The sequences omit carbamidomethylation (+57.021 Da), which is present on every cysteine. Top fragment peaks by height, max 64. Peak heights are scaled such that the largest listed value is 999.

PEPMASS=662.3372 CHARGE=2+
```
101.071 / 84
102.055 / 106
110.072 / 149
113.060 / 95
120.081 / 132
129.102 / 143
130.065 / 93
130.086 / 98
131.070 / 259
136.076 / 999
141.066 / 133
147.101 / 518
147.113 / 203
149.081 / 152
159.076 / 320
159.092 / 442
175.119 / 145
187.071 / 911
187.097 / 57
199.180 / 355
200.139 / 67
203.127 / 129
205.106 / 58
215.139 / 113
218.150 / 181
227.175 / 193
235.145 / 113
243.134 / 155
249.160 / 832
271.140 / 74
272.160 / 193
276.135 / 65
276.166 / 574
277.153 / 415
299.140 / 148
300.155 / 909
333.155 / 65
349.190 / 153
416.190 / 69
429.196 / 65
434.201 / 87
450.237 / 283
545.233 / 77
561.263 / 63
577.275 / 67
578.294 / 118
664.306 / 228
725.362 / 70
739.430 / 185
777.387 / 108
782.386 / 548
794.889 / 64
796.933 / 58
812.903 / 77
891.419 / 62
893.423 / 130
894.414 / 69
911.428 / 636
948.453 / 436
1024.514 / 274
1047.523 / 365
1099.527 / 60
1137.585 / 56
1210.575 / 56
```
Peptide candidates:
  GELLEGFQTMAK (prob. 99%)
Mods: none
Elemental formula: C58H94N14O19S
Precursor error: +4.4 ppm
Intensity explained: 40%
Cleavages seen: 10 of 11
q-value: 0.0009
Protein's organism: Chlamydomonas reinhardtii
Residues the ladder does not order: G1-E2
Fragment matches: b2 at 187.07, b3 at 300.16, y8 at 911.43, y7 at 782.39, a2 at 159.08, y4 at 450.24, y9 at 1024.51, y1 at 147.11, a3 at 272.16, y2 at 218.15, y3 at 349.19, y1-H2O at 129.10, imm. F at 120.08, y8-H2O at 893.42, y5 at 578.29, imm. E at 102.06, y1-NH3 at 130.09, internal GFQT at 434.20, imm. Q at 101.07, y6 at 725.36, y2-H2O at 200.14, internal GFQ at 333.16
Probable co-eluting peptide: LYVGNLSWDTR (2+, m/z 662.34): y1 at 175.12, y2 at 276.17, b2 at 277.15, y4 at 577.28, y5 at 664.31, y6 at 777.39, y8 at 948.45, y9 at 1047.52

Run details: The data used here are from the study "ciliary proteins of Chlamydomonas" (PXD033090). The sample was taken from Chlamydomonas reinhardtii. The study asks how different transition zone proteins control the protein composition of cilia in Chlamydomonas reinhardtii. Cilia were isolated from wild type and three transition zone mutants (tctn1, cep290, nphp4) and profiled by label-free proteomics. Sample details: strain: 21gr (CC-1690, mt+); genotype: wild type; material: cilia. The peptides result from digestion with trypsin. The measurements used Q Exactive HF as the mass spectrometer and HCD for fragmentation.